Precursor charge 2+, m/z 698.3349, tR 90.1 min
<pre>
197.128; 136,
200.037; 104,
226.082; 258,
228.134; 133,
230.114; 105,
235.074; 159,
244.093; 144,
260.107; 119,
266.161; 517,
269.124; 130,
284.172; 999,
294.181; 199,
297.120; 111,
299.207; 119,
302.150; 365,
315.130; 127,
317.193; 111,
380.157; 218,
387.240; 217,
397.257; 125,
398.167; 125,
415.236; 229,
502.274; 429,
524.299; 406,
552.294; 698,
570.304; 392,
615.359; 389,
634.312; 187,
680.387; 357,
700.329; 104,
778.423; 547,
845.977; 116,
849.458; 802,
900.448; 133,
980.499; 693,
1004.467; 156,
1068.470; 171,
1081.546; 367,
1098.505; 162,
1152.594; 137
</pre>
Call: ENATMAYLGQAAR
Match probability: 99%
Mods: none
Chemical formula: C58H94N18O20S
Calculated monoisotopic mass: 1394.6612 Da
Mass error: -4.3 ppm
Bond coverage: 8 of 12
Precursor neutral mass: 1394.655 Da
Order not shown by the fragments: E1-N2, G9-Q10, A11-R13
Ion assignments: y3 = 317.193, y5 = 502.274, y6 = 615.359, y7 = 778.423, y8 = 849.458, y9 = 980.499, y10 = 1081.546, y11 = 1152.594, b2 = 244.093, b3 = 315.130, b2-H2O = 226.082, b3-H2O = 297.120, b4-H2O = 398.167

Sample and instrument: Sampled organism(s): Chlorobaculum tepidum TLS. Sample conditions: material: whole cell lysate; time: 40 hours post incubation. Enzyme: trypsin. Ion dissociation was performed by HCD.